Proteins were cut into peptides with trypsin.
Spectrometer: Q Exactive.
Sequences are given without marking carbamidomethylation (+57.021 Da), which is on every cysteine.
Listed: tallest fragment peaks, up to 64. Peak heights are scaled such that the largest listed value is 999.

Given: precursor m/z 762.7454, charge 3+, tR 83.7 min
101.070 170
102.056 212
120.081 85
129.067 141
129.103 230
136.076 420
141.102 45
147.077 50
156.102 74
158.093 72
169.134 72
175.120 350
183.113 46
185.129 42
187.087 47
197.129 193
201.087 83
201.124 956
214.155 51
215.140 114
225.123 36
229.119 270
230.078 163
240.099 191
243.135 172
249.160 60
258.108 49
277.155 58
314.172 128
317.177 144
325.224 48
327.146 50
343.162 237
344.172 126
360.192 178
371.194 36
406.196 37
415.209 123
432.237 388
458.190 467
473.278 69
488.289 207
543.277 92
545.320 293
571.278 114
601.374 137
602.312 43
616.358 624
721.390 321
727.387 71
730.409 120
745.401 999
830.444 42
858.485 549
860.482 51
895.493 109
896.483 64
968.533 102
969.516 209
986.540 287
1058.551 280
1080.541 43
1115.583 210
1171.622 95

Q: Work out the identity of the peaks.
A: 175.120 y1 +R; 432.237 y3 +AW; 545.320 y4 +I; 616.358 y5 +A; 745.401 y6 +E; 858.485 y7 +L; 986.540 y8 +Q; 1115.583 y9 +E; 229.119 b2 +DI; 343.162 b3 +N; 458.190 b4 +D; 571.278 b5 +I; 895.493 b8 +KPV; 1058.551 b9 +Y; 158.093 y1-NH3; 344.172 y2-NH3; 415.209 y3-NH3; 727.387 y6-H2O; 968.533 y8-H2O; 969.516 y8-NH3; 201.124 a2; 543.277 a5; 169.134 PV-CO internal; 185.129 AI internal; 197.129 PV internal; 201.087 EA internal; 215.140 LE-CO internal; 225.123 LE-H2O internal; 230.078 ND internal; 240.099 EQ-H2O internal; 243.135 LE internal; 249.160 YL-CO internal; 258.108 EQ internal; 277.155 YL internal; 314.172 LEA internal; 325.224 KPV internal; 360.192 PVY internal; 371.194 LEQ internal; 406.196 YLE internal; 473.278 PVYL internal; 488.289 KPVY internal; 101.070 Imm-Q; 102.056 Imm-E; 136.076 Imm-Y

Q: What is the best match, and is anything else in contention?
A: DINDIKPVYLEQLEAIAWR, firm

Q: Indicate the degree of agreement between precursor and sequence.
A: Calculated m/z 762.7425 implies an error of +3.8 ppm.

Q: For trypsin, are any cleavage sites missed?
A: No missed sites.

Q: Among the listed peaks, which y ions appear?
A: y1, y3, y4, y5, y6, y7, y8 and y9.

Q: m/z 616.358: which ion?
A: Assignment for m/z 616.358: y5, i.e. the last 5 residues (AIAWR), charge 1+.